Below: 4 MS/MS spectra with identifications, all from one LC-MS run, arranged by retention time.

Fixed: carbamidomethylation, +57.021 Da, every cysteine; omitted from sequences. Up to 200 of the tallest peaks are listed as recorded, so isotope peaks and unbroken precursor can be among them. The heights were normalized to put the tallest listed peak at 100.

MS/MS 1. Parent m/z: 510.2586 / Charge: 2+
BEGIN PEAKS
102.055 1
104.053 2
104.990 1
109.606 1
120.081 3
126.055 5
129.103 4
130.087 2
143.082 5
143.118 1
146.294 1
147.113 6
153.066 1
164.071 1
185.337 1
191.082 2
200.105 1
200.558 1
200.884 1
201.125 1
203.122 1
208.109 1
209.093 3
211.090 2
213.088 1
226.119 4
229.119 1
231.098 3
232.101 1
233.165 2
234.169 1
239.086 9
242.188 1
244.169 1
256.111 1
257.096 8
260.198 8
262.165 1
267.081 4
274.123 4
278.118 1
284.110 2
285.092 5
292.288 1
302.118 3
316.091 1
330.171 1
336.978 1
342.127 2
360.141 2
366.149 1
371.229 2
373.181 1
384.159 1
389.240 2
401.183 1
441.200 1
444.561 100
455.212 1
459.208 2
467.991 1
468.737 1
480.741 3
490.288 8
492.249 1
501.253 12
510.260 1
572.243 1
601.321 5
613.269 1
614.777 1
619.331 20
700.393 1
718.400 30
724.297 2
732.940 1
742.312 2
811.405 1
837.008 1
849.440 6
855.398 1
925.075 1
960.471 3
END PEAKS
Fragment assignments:
y1 147.113
y2 260.198
y3 389.240
y4 490.288
y5 619.331
y6 718.400
y7 849.440
b2 302.118
b3 401.183
y1-18 129.103
y1-17 130.087
y2-18 242.188
y3-18 371.229
y5-18 601.321
y6-18 700.393
b2-18 284.110
b2-17 285.092
b3-17 384.159
b5-18 613.269
b6-18 742.312
b7-18 855.398
a1 143.082
a2 274.123
parent-18(2+) 501.253
parent(2+) 510.260
int(VE-28) 201.125
int(ET-18) 213.088
int(VE) 229.119
int(ET) 231.098
int(ETE-18) 342.127
int(ETE) 360.141
int(VETE) 459.208
immonium E 102.055
immonium M 104.053
int(ET)+i 232.101
Candidate peptides:
- [+42.0106]-QMVETELK 0.99

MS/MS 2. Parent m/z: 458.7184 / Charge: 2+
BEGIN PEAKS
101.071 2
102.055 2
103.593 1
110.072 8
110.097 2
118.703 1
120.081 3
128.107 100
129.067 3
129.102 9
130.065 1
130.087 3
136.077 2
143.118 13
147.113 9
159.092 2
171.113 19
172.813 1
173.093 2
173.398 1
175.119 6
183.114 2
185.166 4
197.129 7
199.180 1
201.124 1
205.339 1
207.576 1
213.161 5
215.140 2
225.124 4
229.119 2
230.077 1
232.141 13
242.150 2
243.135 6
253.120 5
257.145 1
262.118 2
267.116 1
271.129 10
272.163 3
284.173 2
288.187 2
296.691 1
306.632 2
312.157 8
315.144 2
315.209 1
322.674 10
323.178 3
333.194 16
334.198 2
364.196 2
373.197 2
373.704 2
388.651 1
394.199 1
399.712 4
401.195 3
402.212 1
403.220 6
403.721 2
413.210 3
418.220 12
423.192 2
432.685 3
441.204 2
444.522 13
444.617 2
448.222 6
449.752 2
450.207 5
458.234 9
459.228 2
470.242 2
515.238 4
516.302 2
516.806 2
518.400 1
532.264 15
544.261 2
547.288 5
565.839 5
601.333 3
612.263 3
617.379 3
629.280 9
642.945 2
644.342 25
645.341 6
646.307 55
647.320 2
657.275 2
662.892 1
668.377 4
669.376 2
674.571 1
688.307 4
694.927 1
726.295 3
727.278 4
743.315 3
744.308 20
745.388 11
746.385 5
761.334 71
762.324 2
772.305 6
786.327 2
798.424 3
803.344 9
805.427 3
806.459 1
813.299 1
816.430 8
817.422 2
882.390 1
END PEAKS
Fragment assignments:
y1 175.119
y2 232.141
y3 418.220
y4 532.264
y5 646.307
y6 761.334
b2 271.129
y3-17 401.195
y4-17 515.238
y5-17 629.280
y5-17(2+) 315.144
y6-17 744.308
b2-18 253.120
a1 128.107
a2 243.135
parent-17(2+) 450.207
int(DN) 230.077
immonium W 159.092
Candidate peptides:
- [+42.0106]-LDNNWGR 0.99

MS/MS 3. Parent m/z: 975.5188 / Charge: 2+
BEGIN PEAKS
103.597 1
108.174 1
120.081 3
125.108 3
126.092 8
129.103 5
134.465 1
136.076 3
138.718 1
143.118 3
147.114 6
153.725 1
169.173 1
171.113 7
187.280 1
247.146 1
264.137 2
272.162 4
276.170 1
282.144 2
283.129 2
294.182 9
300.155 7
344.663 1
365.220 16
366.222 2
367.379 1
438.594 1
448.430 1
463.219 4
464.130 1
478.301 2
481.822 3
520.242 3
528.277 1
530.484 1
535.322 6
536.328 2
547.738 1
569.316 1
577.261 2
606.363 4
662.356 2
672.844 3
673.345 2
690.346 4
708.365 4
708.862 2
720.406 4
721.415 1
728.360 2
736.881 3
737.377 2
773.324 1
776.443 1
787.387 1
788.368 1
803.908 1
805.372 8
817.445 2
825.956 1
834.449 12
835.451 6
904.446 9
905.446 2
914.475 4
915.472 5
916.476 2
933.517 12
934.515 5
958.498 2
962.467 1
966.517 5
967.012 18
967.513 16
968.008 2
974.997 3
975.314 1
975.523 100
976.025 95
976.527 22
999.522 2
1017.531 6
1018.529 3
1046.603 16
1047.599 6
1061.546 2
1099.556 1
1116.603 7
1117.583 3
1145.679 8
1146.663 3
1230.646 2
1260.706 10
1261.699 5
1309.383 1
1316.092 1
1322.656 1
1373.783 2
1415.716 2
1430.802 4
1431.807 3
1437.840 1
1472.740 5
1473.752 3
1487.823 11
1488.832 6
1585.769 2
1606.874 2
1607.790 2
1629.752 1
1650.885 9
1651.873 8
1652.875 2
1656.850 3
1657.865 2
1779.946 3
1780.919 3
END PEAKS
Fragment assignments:
y1 147.114
y2 294.182
y3 365.220
y4 478.301
y5 535.322
y6 606.363
y7 720.406
y8 834.449
y9 933.517
y10 1046.603
y11 1145.679
y12 1260.706
y13 1373.783
y14 1430.802
y15 1487.823
y16 1650.885
y16(2+) 825.956
y17 1779.946
b1 171.113
b2 300.155
b3 463.219
b4 520.242
b5 577.261
b6 690.346
b7 805.372
b8 904.446
b9 1017.531
b10 1116.603
b11 1230.646
b12(2+) 672.844
b13 1415.716
b13(2+) 708.365
b14 1472.740
b14(2+) 736.881
b16 1656.850
y1-18 129.103
y2-18 276.170
y16-17(2+) 817.445
b2-18 282.144
b2-17 283.129
b9-18 999.522
b10-17 1099.556
b14-17(2+) 728.360
a1 143.118
a2 272.162
a6 662.356
parent-18(2+) 966.517
parent-17(2+) 967.012
parent(2+) 975.523
immonium F 120.081
immonium Y 136.076
y3+i 366.222
y5+i 536.328
b12(2+)+i 673.345
b13(2+)+i 708.862
y7+i 721.415
b14(2+)+i 737.377
y8+i 835.451
b8+i 905.446
y9+i 934.515
parent-17(2+)+i 967.513
parent-17(2+)+2i 968.008
parent(2+)+i 976.025
parent(2+)+2i 976.527
b9+i 1018.529
y10+i 1047.599
y12+i 1261.699
y14+i 1431.807
b14+i 1473.752
y15+i 1488.832
b16+i 1657.865
Candidate peptides:
- [+42.0106]-KEYGGLDVLVNNAGIAFK 0.99

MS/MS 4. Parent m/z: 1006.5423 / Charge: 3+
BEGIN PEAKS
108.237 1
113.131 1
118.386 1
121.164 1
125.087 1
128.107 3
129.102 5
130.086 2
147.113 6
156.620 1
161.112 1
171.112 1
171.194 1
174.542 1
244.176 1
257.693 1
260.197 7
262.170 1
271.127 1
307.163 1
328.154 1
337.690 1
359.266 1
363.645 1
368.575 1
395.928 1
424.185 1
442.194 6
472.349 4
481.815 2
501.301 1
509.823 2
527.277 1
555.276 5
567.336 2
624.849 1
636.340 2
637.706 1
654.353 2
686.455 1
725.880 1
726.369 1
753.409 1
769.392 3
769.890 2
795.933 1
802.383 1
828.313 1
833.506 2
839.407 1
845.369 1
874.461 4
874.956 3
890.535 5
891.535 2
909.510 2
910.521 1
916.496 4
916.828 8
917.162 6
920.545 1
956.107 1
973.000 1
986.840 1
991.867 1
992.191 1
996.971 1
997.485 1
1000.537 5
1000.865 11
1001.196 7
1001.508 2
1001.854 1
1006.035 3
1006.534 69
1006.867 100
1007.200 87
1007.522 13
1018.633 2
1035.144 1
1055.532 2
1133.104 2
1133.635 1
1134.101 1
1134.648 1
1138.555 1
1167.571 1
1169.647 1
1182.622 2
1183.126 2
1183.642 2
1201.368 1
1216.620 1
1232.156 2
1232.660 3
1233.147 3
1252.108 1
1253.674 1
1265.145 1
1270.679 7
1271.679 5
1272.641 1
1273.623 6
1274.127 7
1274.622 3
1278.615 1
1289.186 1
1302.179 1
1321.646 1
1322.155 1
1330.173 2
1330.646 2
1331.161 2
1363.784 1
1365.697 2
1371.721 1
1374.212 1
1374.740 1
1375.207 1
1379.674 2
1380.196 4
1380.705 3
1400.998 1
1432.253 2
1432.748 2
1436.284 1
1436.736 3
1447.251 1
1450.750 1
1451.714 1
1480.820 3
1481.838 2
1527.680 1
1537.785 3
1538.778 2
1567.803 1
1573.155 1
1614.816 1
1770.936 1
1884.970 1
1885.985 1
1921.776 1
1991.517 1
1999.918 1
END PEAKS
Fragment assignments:
y1 147.113
y2 260.197
y3 359.266
y4 472.349
y6 686.455
y7 833.506
y8 890.535
y9 1018.633
y9(2+) 509.823
y10 1133.635
y10(2+) 567.336
y11(2+) 624.849
y13 1450.750
y13(2+) 725.880
y14 1537.785
y14(2+) 769.392
y16(2+) 874.461
y20(2+) 1133.104
y21(2+) 1182.622
y22(2+) 1232.156
y25(2+) 1374.212
y25(3+) 916.496
b2 271.127
b3 328.154
b4 442.194
b5 555.276
b6 654.353
b7 753.409
b8 909.510
b10 1169.647
b11 1270.679
b13 1480.820
b17 1884.970
b23(2+) 1273.623
b24(2+) 1330.173
b25(2+) 1379.674
y1-18 129.102
y1-17 130.086
y9-17(2+) 501.301
y25-17(2+) 1365.697
b4-18 424.185
b6-18 636.340
b11-17 1253.674
b19-18(2+) 1055.532
b24-17(2+) 1321.646
a1 128.107
parent-18(3+) 1000.537
parent-17(3+) 1000.865
parent(3+) 1006.534
y14(2+)+i 769.890
y16(2+)+i 874.956
y8+i 891.535
y25(3+)+i 916.828
y25(3+)+2i 917.162
parent-17(3+)+i 1001.196
parent(3+)+i 1006.867
parent(3+)+2i 1007.200
y10+i 1134.648
y21(2+)+i 1183.126
y22(2+)+i 1232.660
b11+i 1271.679
b23(2+)+i 1274.127
b23(2+)+2i 1274.622
b24-17(2+)+i 1322.155
y14+i 1538.778
b17+i 1885.985
Candidate peptides:
- [+42.0106]-IDGNLVVRPYTPISSDDDKGFVDLVIK 0.90

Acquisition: Species sampled: Homo sapiens. Cleaved with trypsin. The technique used to fragment the peptides was HCD.